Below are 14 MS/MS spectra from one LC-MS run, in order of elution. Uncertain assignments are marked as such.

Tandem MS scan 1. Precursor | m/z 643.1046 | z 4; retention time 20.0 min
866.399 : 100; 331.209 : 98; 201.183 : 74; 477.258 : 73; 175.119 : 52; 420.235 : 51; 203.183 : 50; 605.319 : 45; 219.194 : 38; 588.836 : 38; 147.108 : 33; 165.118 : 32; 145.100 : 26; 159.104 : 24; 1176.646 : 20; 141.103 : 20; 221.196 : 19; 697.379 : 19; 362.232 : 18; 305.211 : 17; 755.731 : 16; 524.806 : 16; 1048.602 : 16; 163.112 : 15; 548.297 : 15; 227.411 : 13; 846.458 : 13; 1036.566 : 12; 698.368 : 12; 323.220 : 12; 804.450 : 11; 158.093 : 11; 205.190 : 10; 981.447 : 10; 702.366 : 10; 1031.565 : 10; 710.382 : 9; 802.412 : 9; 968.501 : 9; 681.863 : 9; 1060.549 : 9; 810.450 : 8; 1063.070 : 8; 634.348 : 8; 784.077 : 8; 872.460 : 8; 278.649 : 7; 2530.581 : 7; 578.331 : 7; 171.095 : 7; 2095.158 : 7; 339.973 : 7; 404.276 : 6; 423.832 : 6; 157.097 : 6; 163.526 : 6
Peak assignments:
y1	175.119
y3	331.209
y7	1048.602
y7^2	524.806
y9	1176.646
y9^2	588.836
y11^2	681.863
y12^2	710.382
b1	362.232
b2	477.258
b3	548.297
b4	605.319
b9^2	697.379
b13^2	846.458
y1-17	158.093
y7-17	1031.565
whole tag	305.211
Suggested sequence: (+304.21)-GDAGP(+15.99)K(+304.21)GADGAP(+15.99)GK(+304.21)DGVR (prob. 75%)

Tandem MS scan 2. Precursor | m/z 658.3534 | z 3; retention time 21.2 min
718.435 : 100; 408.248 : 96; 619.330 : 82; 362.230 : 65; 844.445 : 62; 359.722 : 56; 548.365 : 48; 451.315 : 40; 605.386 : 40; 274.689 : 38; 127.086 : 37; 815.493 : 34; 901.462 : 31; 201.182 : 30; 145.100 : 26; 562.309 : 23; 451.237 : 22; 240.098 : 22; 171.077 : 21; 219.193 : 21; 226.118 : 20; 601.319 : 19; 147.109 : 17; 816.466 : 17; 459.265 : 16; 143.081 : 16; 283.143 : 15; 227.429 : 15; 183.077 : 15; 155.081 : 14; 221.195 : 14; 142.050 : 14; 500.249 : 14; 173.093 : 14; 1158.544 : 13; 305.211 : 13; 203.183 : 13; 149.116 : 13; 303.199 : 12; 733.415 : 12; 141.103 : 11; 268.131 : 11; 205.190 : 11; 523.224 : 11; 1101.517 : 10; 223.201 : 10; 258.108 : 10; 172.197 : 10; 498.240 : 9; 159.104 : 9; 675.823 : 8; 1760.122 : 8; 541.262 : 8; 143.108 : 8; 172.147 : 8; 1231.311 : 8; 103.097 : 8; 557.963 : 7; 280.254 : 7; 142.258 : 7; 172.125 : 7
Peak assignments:
y1	451.315
y2	548.365
y2^2	274.689
y3	605.386
y3^2	303.199
y4	718.435
y4^2	359.722
y5	815.493
y5^2	408.248
b1	362.230
b3	562.309
b4	619.330
b6	844.445
b7	901.462
b10	1158.544
b4-18	601.319
internal GP-28	127.086
internal GP(+15.99)-28	143.081
internal GP	155.081
internal GP(+15.99)	171.077
internal PQ	226.118
internal P(+15.99)SG-18	240.098
internal P(+15.99)SG	258.108
whole tag	305.211
Suggested sequence: (+304.21)-GP(+15.99)SGPQGP(+15.99)SGPP(+15.99)GPK(+304.21) (prob. 75%)

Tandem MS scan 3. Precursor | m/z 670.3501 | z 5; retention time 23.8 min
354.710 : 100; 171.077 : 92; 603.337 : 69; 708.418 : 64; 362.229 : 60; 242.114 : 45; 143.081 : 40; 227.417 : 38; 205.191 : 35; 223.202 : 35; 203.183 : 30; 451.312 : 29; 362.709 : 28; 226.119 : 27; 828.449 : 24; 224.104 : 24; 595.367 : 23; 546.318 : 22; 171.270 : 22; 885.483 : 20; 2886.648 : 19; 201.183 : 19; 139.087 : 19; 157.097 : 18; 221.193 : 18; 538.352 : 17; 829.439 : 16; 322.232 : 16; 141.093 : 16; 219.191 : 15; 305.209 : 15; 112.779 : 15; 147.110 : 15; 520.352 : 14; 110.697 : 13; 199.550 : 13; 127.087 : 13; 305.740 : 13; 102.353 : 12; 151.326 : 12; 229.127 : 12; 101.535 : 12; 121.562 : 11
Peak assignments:
y1	451.312
y2	538.352
y3	595.367
y4	708.418
y4^2	354.710
b1	362.229
b3	546.318
b4	603.337
b6	828.449
b7	885.483
internal PSG-18	224.104
internal PSG	242.114
whole tag	305.209
Suggested sequence: (+304.21)-GPSGPQGPSGP(+15.99)P(+15.99)GP(+15.99)K(+304.21)GNSGEP(+15.99)GAP(+15.99)GSK(+304.21) (prob. 10%) or (+304.21)-GPSGPQGP(+15.99)SGP(+15.99)P(+15.99)GPK(+304.21)GNSGEP(+15.99)GAP(+15.99)GSK(+304.21) (prob. 10%) or (+304.21)-GPSGPQGP(+15.99)SGPP(+15.99)GP(+15.99)K(+304.21)GNSGEP(+15.99)GAP(+15.99)GSK(+304.21) (prob. 10%)

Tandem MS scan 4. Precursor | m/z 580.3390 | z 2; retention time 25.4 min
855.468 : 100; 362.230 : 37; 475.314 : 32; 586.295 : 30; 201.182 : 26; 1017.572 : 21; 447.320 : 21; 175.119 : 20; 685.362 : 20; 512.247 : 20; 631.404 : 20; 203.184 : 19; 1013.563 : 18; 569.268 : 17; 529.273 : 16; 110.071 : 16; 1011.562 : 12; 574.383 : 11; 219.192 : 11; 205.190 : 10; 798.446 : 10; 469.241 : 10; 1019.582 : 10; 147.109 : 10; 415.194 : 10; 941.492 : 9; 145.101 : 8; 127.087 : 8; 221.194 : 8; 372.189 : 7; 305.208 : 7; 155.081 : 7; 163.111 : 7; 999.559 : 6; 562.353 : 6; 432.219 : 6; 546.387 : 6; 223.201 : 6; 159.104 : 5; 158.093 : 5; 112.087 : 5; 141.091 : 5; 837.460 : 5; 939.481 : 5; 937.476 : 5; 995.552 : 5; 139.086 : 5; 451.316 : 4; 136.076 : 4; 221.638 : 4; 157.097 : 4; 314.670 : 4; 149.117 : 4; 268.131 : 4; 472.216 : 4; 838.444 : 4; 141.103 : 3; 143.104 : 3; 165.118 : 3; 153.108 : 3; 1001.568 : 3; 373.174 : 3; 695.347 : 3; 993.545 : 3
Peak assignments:
y1	175.119
y4	432.219
y5	529.273
y6	586.295
y7	685.362
y8	798.446
b1	362.230
b2	475.314
b3	574.383
b4	631.404
y1-17	158.093
y4-17	415.194
y5-17	512.247
y6-17	569.268
a2	447.320
a3	546.387
internal GPP(+15.99)	268.131
immonium R-17	112.087
Suggested sequence: (+304.21)-GLVGPP(+15.99)GSR (prob. 70%)

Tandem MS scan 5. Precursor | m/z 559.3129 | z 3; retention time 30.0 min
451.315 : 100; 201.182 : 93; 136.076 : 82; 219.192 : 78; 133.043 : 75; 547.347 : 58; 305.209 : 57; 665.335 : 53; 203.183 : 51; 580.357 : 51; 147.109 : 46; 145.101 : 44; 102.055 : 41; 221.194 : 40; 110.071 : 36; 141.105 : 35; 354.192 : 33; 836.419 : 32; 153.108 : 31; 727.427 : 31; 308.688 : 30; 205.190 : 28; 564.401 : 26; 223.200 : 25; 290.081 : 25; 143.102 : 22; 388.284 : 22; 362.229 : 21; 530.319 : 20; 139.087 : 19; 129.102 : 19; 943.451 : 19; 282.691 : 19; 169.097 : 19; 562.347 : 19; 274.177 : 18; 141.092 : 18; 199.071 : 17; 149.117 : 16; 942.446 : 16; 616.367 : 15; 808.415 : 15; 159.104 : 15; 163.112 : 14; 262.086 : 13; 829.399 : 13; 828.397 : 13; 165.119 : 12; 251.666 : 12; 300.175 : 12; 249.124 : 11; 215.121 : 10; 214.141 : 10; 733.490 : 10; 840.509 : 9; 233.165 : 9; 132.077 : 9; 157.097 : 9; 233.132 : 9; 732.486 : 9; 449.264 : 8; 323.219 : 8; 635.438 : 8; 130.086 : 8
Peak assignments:
y1	451.315
y2	580.357
y3	727.427
y4	840.509
b2	547.347
b2^2	274.177
b3^2	354.192
b4	836.419
y2-18	562.347
b2-17	530.319
immonium E	102.055
immonium C(cam)	133.043
whole tag	305.209
Suggested sequence: K(+304.21)NC(+57.02)ELFEK(+304.21) (prob. 90%)
Monoisotopic mass: 1674.9225 Da | Explained intensity: 31% | Residues whose order the peaks leave open: K1-N2

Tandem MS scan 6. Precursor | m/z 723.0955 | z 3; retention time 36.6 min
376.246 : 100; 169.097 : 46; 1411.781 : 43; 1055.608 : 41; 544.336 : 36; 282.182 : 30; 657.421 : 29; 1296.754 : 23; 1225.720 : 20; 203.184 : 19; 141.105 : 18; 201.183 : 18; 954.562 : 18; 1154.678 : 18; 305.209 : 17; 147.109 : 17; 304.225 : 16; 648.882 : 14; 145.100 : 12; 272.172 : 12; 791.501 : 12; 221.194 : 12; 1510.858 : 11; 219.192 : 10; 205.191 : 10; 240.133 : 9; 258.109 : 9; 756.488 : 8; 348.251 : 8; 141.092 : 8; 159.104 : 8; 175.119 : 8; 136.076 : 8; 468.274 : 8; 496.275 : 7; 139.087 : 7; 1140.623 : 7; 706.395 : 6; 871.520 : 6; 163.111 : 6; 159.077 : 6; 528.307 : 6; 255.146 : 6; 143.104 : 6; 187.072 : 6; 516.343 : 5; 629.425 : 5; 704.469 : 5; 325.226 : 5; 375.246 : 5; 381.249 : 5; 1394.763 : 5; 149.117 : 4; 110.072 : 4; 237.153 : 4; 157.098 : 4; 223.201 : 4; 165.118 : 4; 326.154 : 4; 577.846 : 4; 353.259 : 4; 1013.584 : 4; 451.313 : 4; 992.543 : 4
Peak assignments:
y1	175.119
y2	272.172
y3	704.469
y4	791.501
y5	954.562
y6	1055.608
y6^2	528.307
y7	1154.678
y7^2	577.846
y8	1225.720
y9	1296.754
y9^2	648.882
y10	1411.781
y10^2	706.395
y11	1510.858
b1	376.246
b3	544.336
b4	657.421
b5	756.488
b6	871.520
b8	1013.584
y2-17	255.146
y10-17	1394.763
a1	348.251
a3	516.343
a4	629.425
internal N(+0.98)A-28	159.077
internal PA	169.097
internal N(+0.98)A	187.072
internal N(+0.98)AA	258.109
internal PAL	282.182
internal PALV	381.249
internal PALVN(+0.98)	496.275
immonium Y	136.076
whole tag	305.209
Suggested sequence: (+304.21)-APALVN(+0.98)AAVTYSK(+304.21)PR (prob. 99%)
Monoisotopic mass: 2166.2622 Da | Explained intensity: 71% | Residues whose order the peaks leave open: P2-A3

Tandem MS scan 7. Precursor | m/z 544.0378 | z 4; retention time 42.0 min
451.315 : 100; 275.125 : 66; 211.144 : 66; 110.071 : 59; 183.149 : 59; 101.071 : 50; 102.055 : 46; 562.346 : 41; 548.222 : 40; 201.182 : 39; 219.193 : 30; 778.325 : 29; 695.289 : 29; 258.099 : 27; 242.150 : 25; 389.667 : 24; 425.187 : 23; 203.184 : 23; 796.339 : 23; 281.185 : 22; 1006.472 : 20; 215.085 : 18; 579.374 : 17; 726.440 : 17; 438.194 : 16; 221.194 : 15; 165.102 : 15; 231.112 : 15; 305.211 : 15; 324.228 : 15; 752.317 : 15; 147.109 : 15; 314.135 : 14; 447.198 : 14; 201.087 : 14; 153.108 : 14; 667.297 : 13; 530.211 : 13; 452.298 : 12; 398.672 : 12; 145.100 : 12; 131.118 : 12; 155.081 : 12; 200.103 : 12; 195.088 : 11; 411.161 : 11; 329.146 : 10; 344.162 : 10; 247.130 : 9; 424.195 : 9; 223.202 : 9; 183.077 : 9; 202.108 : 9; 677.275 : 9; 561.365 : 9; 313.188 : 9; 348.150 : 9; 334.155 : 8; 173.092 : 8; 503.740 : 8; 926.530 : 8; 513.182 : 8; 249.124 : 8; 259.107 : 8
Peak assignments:
y1	451.315
y2	579.374
y3	726.440
y5	926.530
b2	275.125
b5	548.222
b6	695.289
b6^2	348.150
b7	796.339
b7^2	398.672
b8^2	447.198
b9	1006.472
b9^2	503.740
y2-18	561.365
y2-17	562.346
b3-18	314.135
b4-18^2	201.087
b5-18	530.211
b6-18	677.275
b7-18	778.325
b7-18^2	389.667
b8-18^2	438.194
a2	247.130
a6	667.297
internal PL-28	183.149
internal HG	195.088
internal QA	200.103
internal PL	211.144
internal FT-18	231.112
internal LQ	242.150
internal FT	249.124
internal LQA	313.188
internal PLL	324.228
internal QAE	329.146
internal HGSE	411.161
immonium Q	101.071
immonium E	102.055
immonium H	110.071
whole tag	305.211
Suggested sequence: HHGSEFTPLLQAEFQK(+304.21) (prob. 99%)
Monoisotopic mass: 2172.1271 Da | Explained intensity: 72% | Residues whose order the peaks leave open: G3-E5, L10-Q11, A12-E13

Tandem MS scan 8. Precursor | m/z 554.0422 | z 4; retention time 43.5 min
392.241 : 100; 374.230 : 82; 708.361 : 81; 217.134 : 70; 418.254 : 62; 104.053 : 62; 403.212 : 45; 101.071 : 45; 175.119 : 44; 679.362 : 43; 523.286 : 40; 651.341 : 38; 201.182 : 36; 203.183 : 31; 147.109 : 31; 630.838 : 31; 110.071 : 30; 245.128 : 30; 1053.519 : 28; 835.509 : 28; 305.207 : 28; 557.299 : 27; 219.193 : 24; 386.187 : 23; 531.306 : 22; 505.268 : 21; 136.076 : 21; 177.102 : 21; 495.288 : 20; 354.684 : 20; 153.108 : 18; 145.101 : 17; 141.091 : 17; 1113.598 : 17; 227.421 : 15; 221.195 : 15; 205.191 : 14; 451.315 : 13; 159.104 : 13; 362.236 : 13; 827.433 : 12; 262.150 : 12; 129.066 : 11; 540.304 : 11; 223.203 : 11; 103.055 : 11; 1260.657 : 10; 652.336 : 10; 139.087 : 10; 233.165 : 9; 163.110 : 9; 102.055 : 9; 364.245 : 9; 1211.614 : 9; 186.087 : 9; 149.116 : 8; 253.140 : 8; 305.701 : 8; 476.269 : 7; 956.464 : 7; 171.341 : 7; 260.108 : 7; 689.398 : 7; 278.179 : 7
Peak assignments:
y1	175.119
y3	403.212
y4	835.509
y4^2	418.254
y6	1113.598
y6^2	557.299
y7	1260.657
y7^2	630.838
y8^2	679.362
b1	392.241
b2	523.286
b3	651.341
b4	708.361
y3-17	386.187
b2-18	505.268
a1	364.245
a2	495.288
internal QG	186.087
internal FP-28	217.134
internal FP	245.128
internal MQ	260.108
immonium Q	101.071
immonium M	104.053
immonium Y	136.076
Suggested sequence: (+304.21)-SMQGFPFYDK(+304.21)PMR via the M+1 peak (prob. 99%)
Monoisotopic mass: 2211.1430 Da | Explained intensity: 57% | Residues whose order the peaks leave open: Y8-D9, P11-M12

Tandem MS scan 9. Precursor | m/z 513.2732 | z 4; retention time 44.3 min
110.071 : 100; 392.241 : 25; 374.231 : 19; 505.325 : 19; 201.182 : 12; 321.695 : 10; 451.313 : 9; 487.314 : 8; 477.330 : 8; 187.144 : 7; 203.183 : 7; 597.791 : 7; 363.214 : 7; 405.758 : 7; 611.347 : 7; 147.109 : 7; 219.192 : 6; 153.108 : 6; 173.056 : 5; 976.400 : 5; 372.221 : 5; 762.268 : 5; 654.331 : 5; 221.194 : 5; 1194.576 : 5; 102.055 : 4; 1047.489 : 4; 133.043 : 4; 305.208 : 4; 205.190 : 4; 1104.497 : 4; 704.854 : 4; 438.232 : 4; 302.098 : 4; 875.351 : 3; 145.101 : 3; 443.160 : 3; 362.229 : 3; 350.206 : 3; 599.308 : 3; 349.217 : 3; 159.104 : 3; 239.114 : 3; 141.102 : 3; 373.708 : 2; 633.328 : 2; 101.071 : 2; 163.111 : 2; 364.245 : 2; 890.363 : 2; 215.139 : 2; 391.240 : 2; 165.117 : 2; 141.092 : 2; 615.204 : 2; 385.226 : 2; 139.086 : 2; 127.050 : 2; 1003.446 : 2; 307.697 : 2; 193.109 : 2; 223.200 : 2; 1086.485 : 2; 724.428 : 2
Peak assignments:
y1	451.313
y2	611.347
y3	724.428
y4^2	438.232
y6	1047.489
y7	1194.576
y7^2	597.791
y8^2	654.331
y9^2	704.854
b1	392.241
b2	505.325
b3^2	321.695
b4^2	372.221
b2-18	487.314
b4-18^2	363.214
a1	364.245
a2	477.330
internal GD	173.056
internal TL-28	187.144
internal TL	215.139
internal HT	239.114
immonium H	110.071
immonium C(cam)	133.043
Suggested sequence: (+304.21)-SLHTLFGDELC(+57.02)K(+304.21) with a sodium ion in place of a proton (+21.982 Da) (unlocalised) (prob. 90%)

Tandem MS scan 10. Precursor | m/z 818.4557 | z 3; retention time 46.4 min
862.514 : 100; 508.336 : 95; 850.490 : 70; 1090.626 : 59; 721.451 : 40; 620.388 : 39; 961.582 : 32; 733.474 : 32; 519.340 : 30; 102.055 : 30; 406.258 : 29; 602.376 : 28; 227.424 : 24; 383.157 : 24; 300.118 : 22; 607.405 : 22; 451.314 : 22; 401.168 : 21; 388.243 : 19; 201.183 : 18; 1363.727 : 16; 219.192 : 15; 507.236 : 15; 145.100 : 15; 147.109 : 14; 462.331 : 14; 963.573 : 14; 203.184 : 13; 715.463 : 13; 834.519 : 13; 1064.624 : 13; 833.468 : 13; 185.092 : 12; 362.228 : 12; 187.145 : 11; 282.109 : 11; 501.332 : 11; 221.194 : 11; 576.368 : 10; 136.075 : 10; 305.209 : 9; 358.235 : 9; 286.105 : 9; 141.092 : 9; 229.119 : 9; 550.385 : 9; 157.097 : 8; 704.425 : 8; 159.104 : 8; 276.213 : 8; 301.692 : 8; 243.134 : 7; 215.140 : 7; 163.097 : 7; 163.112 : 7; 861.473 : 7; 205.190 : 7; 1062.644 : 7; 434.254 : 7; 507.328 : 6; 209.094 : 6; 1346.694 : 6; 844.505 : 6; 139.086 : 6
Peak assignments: no ion series assigned
Suggested sequence: unassigned

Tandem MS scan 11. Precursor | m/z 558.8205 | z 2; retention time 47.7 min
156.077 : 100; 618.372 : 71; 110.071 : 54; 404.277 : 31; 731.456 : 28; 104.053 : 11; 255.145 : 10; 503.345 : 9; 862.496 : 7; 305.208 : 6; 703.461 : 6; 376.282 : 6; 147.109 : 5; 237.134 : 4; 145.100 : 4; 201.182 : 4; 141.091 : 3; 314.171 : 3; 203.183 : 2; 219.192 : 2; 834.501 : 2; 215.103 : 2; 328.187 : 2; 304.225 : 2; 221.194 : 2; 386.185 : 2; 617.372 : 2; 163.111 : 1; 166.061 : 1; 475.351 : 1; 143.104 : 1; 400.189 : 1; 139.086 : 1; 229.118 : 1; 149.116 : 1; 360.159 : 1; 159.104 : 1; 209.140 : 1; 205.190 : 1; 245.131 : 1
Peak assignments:
y1	156.077
y2	255.145
y3	386.185
b1	404.277
b2	503.345
b3	618.372
b4	731.456
b5	862.496
y2-18	237.134
a1	376.282
a2	475.351
a4	703.461
a5	834.501
internal VD	215.103
internal DL	229.118
internal LM	245.131
internal VDL	328.187
internal DLM	360.159
immonium M	104.053
immonium H	110.071
whole tag	305.208
Suggested sequence: (+304.21)-VVDLMVH (prob. 98%)
Monoisotopic mass: 1115.6316 Da | Explained intensity: 90% | Residues whose order the peaks leave open: none

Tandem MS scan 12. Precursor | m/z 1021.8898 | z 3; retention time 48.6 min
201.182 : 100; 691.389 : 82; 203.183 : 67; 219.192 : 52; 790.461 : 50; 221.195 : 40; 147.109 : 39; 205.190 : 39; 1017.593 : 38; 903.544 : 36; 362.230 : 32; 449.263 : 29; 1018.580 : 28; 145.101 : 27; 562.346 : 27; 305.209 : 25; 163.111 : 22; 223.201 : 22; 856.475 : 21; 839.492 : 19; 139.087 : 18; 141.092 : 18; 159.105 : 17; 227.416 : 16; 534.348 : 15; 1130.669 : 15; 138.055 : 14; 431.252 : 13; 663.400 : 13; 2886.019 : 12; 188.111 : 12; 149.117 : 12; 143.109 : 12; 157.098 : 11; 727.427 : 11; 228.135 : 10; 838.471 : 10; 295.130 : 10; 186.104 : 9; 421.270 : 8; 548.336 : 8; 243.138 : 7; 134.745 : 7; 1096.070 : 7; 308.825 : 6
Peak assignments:
y2	295.130
y3	727.427
y4	856.475
b1	362.230
b2	449.263
b3	562.346
b4	691.389
b5	790.461
b6	903.544
b7	1017.593
b8	1130.669
b10^2	839.492
y4-18	838.471
b2-18	431.252
a2	421.270
a3	534.348
a4	663.400
Suggested sequence: (+304.21)-GSLEVLNLK(+304.21)DVEEGDEK(+304.21)FE via the M+1 peak (prob. 99%)
Monoisotopic mass: 3061.6587 Da | Explained intensity: 39% | Residues whose order the peaks leave open: K9-D10, V11-D15, F18-E19

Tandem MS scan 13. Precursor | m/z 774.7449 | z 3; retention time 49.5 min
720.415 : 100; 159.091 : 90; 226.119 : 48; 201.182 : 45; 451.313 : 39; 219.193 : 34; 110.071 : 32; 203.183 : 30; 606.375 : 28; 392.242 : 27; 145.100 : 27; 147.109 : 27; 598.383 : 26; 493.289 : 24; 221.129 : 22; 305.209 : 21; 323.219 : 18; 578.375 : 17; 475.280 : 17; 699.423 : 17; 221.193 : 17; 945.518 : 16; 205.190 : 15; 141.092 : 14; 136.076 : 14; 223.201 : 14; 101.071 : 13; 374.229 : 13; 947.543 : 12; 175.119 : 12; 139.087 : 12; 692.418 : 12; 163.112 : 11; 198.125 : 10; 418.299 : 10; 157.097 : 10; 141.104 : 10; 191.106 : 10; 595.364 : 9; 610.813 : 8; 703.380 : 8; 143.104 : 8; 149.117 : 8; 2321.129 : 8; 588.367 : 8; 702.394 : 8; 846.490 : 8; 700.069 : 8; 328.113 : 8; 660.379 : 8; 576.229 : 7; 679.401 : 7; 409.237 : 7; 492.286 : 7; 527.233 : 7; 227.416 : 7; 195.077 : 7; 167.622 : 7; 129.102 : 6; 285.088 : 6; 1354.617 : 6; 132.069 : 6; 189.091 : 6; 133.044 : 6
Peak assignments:
y1	451.313
y2	598.383
y3	699.423
y4	846.490
y5	947.543
b1	392.242
b2	493.289
b3	606.375
b4	720.415
b6	945.518
b2-18	475.280
b3-18	588.367
b4-18	702.394
b4-17	703.380
a3	578.375
a4	692.418
immonium Q	101.071
immonium W	159.091
whole tag	305.209
Suggested sequence: (+304.21)-STLNPQWN(+0.98)ETFTFK(+304.21) (prob. 60%) or (+304.21)-STLNPQWNETFTFK(+304.21) via the M+1 peak (prob. 30%)

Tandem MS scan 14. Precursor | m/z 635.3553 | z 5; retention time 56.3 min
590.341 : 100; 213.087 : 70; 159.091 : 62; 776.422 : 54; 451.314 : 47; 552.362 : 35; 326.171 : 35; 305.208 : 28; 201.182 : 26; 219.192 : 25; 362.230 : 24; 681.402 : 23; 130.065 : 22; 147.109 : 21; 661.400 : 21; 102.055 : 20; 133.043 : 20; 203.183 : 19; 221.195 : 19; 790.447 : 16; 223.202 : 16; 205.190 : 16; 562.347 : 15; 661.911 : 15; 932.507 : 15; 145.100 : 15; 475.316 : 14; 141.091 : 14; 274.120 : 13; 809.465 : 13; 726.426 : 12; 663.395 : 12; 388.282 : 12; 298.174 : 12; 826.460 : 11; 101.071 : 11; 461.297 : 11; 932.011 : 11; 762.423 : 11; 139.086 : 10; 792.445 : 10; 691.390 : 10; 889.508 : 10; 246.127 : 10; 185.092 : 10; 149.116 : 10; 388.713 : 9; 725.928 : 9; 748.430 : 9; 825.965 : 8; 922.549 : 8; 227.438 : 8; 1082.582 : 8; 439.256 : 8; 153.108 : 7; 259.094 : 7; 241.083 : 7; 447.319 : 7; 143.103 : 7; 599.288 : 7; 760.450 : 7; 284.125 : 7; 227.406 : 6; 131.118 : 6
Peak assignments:
y1	451.314
y2	552.362
y3	681.402
y4	809.465
y5	922.549
y6	1082.582
b1	362.230
b2	475.316
b3	590.341
b4	776.422
b5	889.508
b6^2	661.400
b7^2	725.928
b8^2	790.447
b9^2	825.965
b11^2	932.011
y3-18	663.395
y4-17	792.445
a2	447.319
a3	562.347
a4	748.430
internal PD-28	185.092
internal PD	213.087
internal EE-18	241.083
internal LC(+57.02)-28	246.127
internal EE	259.094
internal LC(+57.02)	274.120
internal APD	284.125
internal PDI	326.171
internal PDIL	439.256
internal K(+304.21)EE	691.390
internal K(+304.21)EEA	762.423
immonium Q	101.071
immonium E	102.055
immonium C(cam)	133.043
immonium W	159.091
b7^2 M+1	726.426
b9^2 M+1	826.460
b11^2 M+1	932.507
Suggested sequence: (+304.21)-GLDWIK(+304.21)EEAPDILC(+57.02)LQETK(+304.21) via the M+2 peak (prob. 99%)
Monoisotopic mass: 3169.7461 Da | Explained intensity: 70% | Residues whose order the peaks leave open: P10-D11

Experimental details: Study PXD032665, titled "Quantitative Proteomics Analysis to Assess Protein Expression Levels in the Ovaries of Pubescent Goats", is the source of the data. The sample was sourced from Capra hircus. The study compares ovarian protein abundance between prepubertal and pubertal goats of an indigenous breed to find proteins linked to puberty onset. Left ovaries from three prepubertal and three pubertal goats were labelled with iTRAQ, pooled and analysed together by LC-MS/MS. Conditions of this sample: strain: Anhui white goat; material: ovary; itraq mix: prepubertal and pubertal ovaries. The sample was digested using trypsin. Mass spectrometer used: Q Exactive HF.